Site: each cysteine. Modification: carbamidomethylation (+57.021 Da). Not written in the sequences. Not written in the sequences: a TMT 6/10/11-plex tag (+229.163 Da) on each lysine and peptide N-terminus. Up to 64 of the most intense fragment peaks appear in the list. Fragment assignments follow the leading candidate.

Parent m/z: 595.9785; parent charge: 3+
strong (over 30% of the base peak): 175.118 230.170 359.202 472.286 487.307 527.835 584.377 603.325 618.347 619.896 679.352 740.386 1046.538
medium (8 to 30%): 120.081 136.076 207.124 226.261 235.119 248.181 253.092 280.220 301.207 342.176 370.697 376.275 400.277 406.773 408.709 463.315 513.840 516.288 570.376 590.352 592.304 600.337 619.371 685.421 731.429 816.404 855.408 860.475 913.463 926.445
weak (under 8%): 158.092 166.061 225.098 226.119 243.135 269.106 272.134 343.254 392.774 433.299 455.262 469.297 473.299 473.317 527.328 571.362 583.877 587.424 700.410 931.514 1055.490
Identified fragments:
175.12 y1
359.20 y3
472.29 y4
603.33 y5
740.39 y6
370.70 y6++
855.41 y7
926.45 y8
1055.49 y9
301.21 b1
400.28 b2
487.31 b3
618.35 b4
731.43 b5
860.48 b6
931.51 b7
1046.54 b8
592.30 b9++
158.09 y1-NH3
342.18 y3-NH3
455.26 y4-NH3
469.30 b3-H2O
600.34 b4-H2O
590.35 a4
225.10 internal DH-CO
243.14 internal LE
253.09 internal DH
269.11 internal HM
230.17 whole tag
Potential peptides:
- AVSMLEADHMLPSR	0.99
PTMs: only the fixed ones
Calculated monoisotopic mass: 1784.9116 Da
Precursor error: +1.1 ppm
Intensity explained: 49%
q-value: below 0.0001
Protein match: Plakophilin-2 (PKP2, Q99959)
Protein positions: 356-369
Organism: Homo sapiens
Neutral mass: 1784.914 Da
Order not fixed by the main ion series: P12-S13

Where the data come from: Species sampled: Homo sapiens. Recorded for this sample: strain: SaOS-2; material: osteosarcoma cells; tmt mix: MST4 overexpression and empty vector control, three replicates each. Enzyme: trypsin. Precursors were fragmented using HCD; instrument: Orbitrap Fusion.